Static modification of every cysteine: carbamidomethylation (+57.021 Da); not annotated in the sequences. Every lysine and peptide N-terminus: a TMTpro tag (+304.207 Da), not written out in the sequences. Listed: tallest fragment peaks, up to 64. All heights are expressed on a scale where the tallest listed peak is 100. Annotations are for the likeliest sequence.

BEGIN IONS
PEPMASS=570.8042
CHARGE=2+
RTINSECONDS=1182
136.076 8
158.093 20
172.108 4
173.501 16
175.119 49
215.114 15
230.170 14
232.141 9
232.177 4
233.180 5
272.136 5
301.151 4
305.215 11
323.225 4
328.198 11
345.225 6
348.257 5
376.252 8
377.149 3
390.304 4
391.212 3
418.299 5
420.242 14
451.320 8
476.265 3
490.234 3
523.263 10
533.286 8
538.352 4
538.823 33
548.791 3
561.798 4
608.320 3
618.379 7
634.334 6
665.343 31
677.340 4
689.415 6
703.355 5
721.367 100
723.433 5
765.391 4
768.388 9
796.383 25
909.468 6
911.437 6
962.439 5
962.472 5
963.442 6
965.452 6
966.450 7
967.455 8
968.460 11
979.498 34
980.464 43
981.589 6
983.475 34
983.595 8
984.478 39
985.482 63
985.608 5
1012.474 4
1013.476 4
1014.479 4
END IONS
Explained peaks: 175.119: y1, 232.141: y2, 345.225: y3, 476.265: y4, 533.286: y5, 634.334: y6, 721.367: y7, 420.242: b1, 608.320: b3, 665.343: b4, 796.383: b5, 909.468: b6, 158.093: y1-NH3, 215.114: y2-NH3, 328.198: y3-NH3, 703.355: y7-H2O, 768.388: a5, 561.798: precursor-H2O^2, 377.149: int. STGM, 305.215: whole tag
Suggested sequence: DSTGMLGR - 99%
Mods: only the fixed ones
Calculated mass: 1139.5929 Da
Precursor mass error: +0.8 ppm
Intensity explained: 42%
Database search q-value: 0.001

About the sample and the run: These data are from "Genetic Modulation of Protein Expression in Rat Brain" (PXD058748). Taxonomy: Rattus norvegicus. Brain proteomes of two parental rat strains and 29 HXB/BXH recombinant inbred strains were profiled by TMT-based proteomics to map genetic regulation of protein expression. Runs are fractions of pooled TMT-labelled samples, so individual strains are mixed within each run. Recorded for this sample: material: whole brain. Digestion protease: trypsin. Acquisition: HCD on Orbitrap Fusion.